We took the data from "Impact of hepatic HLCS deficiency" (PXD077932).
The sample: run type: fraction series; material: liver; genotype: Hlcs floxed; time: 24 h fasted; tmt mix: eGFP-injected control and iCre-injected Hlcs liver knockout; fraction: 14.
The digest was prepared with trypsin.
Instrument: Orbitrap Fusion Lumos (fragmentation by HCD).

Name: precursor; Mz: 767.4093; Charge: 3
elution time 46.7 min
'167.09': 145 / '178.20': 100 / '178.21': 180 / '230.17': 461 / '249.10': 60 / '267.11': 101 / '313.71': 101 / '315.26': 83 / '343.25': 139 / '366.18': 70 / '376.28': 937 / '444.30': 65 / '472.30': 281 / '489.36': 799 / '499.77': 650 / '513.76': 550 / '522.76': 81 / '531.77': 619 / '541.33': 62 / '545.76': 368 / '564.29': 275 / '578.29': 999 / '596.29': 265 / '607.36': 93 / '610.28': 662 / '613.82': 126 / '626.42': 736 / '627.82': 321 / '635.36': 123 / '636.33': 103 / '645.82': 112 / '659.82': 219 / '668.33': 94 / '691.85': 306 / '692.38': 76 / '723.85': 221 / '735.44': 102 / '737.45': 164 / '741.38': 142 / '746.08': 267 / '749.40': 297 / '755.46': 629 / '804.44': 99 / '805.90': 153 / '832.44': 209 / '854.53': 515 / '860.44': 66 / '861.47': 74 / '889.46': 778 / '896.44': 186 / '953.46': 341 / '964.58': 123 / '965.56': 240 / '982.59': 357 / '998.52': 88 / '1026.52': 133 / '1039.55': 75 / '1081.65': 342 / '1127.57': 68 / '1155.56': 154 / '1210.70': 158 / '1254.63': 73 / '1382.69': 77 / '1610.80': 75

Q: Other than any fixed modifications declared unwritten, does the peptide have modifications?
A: Yes, specifically a TMT 6/10/11-plex tag on the N-terminus, oxidation on M6 and a TMT 6/10/11-plex tag on K16.

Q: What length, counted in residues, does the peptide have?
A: Peptide length = 16 residues.

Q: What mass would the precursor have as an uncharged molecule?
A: Mass (neutral) 2299.206 Da, computed as (m/z − 1.00728) × 3.

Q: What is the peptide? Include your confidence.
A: (tmt)-LEYGGM(ox)GHEVQVEHIK(tmt) (99%)

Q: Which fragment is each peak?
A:
- y1 +K(tmt), 376.28
- y2 +I, 489.36
- y3 +H, 626.42
- y3++, 313.71
- y4 +E, 755.46
- y5 +V, 854.53
- y6 +Q, 982.59
- y7 +V, 1081.65
- y7++, 541.33
- y8 +E, 1210.70
- b1 +(tmt)-L, 343.25
- b2 +E, 472.30
- b3 +Y, 635.36
- b4 +G, 692.38
- b5 +G, 749.40
- b6 +M(ox), 896.44
- b7 +G, 953.46
- b8++ +H, 545.76
- b9++ +E, 610.28
- b10++ +V, 659.82
- b11++ +Q, 723.85
- y4-H2O, 737.45
- y6-H2O, 964.58
- y6-NH3, 965.56
- b6-CH4SO, 832.44
- b7-CH4SO, 889.46
- b8-CH4SO, 1026.52
- b9-CH4SO, 1155.56
- b10-CH4SO, 1254.63
- b11-CH4SO, 1382.69
- b13-CH4SO, 1610.80
- a1, 315.26
- a2, 444.30
- a3, 607.36
- p-CH4SO+++, 746.08
- internal HE-H2O, 249.10
- internal HE, 267.11
- internal HEV, 366.18
- cleaved tag, 230.17

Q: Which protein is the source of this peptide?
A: Carboxymethylenebutenolidase homolog (Cmbl, Q8R1G2), residues 16 to 31.

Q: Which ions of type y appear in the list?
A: y1, y2, y3, y4, y5, y6, y7 and y8.